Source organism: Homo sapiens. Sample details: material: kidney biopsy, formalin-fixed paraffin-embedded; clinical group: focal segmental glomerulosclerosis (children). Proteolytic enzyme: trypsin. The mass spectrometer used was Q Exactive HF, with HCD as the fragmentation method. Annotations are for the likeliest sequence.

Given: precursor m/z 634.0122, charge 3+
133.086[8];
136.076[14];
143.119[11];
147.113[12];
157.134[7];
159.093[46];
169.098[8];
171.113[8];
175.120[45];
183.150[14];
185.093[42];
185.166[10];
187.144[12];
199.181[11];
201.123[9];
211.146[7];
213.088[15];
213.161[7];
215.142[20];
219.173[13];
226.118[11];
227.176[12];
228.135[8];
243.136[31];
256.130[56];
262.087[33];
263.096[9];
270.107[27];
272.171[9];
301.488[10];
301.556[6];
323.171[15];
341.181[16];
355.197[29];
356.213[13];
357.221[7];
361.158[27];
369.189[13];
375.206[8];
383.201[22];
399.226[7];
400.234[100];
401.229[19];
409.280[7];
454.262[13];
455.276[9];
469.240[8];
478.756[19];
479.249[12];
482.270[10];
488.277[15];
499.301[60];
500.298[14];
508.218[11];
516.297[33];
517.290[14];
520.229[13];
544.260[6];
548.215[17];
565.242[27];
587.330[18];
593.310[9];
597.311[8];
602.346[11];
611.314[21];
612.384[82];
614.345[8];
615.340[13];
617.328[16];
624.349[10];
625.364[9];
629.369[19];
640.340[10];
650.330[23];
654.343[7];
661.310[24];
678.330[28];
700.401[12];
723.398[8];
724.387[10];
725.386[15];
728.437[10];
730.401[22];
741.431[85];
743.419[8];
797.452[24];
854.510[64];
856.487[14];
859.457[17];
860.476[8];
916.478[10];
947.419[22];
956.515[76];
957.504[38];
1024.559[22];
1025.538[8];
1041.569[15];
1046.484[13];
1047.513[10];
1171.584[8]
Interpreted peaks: {"400.234": "y3", "741.431": "y6", "612.384": "y5", "854.510": "y7", "499.301": "y4", "175.120": "y1", "262.087": "b2", "678.330": "b6", "361.158": "b3", "565.242": "b5", "947.419": "b9", "383.201": "y3-NH3", "1046.484": "b10", "508.218": "b4", "482.270": "y4-NH3", "724.387": "y6-NH3", "399.226": "internal-GVLE"}
Match: (cam)-GM(ox)VFGIPDGVLELVPQR
Match probability: 0.85
Mods: carbamidomethylation on the N-terminus and oxidation on M2
Formula: C85H138N22O25S
Intensity explained: 34%
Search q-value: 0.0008
Protein's organism: Homo sapiens
Order not fixed by the main ion series: G1-M2, P7-G9, P15-Q16